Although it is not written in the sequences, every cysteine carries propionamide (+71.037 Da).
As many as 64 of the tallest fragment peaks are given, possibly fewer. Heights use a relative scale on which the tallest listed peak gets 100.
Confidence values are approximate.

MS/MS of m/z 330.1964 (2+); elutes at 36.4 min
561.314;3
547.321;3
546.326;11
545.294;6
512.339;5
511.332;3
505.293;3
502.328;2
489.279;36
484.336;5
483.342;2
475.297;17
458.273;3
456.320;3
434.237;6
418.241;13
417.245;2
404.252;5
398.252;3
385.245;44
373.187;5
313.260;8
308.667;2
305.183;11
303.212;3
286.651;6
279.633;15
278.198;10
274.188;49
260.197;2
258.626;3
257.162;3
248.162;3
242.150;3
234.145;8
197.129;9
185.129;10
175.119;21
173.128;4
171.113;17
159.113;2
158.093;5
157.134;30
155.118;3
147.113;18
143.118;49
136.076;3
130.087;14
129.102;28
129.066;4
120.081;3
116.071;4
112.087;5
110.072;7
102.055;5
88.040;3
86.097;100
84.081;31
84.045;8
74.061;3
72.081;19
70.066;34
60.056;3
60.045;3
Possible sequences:
1) GLAGSVR 70%
Observed mass: 658.378 Da
Fragment assignments: 175.119 is y1, 274.188 is y2, 418.241 is y4, 489.279 is y5, 171.113 is b2, 242.150 is b3, 158.093 is y1-17, 257.162 is y2-17, 143.118 is a2, 129.066 is int AG, 157.134 is int LA-28, 185.129 is int LA, 60.045 is S immonium, 72.081 is V immonium, 86.097 is L/I immonium, 112.087 is R-17 immonium

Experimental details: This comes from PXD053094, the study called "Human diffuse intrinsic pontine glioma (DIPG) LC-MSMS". Sampled organism(s): Homo sapiens. The study examines how H3.3K27M oncohistones drive CREB5/ID1 expression to sustain stem-like states in diffuse intrinsic pontine glioma cells, and how CREB5 cooperates with BRG1. Flag-tag immunoprecipitation coupled with mass spectrometry was used to identify interaction partners of a Flag-tagged bait, compared with an empty-vector control. The sample: material: anti-Flag immunoprecipitate from whole-cell lysate; extract: Flag affinity pull-down, SDS-PAGE gel bands. The digestion used trypsin. How were the spectra acquired? On Q Exactive HF, using HCD.